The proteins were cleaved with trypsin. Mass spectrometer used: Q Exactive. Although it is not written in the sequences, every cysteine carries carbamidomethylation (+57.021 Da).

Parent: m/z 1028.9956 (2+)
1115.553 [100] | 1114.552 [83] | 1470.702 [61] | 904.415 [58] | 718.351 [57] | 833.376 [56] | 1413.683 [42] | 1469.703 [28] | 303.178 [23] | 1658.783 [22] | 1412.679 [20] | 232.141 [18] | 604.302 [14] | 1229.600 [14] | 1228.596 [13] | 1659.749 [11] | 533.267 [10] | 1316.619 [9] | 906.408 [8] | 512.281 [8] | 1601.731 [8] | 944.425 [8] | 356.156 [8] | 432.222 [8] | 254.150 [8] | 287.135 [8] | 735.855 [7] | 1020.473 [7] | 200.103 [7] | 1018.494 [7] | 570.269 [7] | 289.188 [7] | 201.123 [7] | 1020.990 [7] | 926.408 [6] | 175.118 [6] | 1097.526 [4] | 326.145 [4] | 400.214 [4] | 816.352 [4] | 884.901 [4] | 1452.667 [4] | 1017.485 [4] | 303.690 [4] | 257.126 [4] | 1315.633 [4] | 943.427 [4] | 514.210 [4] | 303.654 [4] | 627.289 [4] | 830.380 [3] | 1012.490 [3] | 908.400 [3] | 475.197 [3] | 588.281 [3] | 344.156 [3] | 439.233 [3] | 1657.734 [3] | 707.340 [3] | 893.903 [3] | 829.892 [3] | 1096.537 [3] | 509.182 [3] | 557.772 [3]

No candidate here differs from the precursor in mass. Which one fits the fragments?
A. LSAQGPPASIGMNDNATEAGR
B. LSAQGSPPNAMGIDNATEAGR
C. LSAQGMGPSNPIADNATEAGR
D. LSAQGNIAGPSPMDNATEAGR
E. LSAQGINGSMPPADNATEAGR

Answer: C
Count the b and y ions that match: 11 for A, 11 for B, 21 for C, 11 for D and 12 for E.

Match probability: 99%
Annotation: 175.118 y1, 200.103 internal AQ, 201.123 b2, 232.141 y2, 254.150 b3-H2O, 257.126 internal AQG, 287.135 internal SAQ, 303.178 y3, 344.156 internal SAQG, 356.156 internal GPSN, 400.214 b4, 432.222 y4, 439.233 b5-H2O, 533.267 y5, 557.772 y11++, 570.269 b6-H2O, 588.281 b6, 604.302 y6, 627.289 b7-H2O, 718.351 y7, 816.352 y8-NH3, 833.376 y8, 884.901 y18-NH3++, 904.415 y9, 926.408 b10-NH3, 943.427 b10, 1017.485 y10, 1020.473 parent-NH3++, 1096.537 y11-H2O, 1097.526 y11-NH3, 1114.552 y11, 1115.553 y11 M+1, 1228.596 y12, 1229.600 y12 M+1, 1315.633 y13, 1412.679 y14, 1452.667 y15-NH3, 1469.703 y15, 1657.734 y17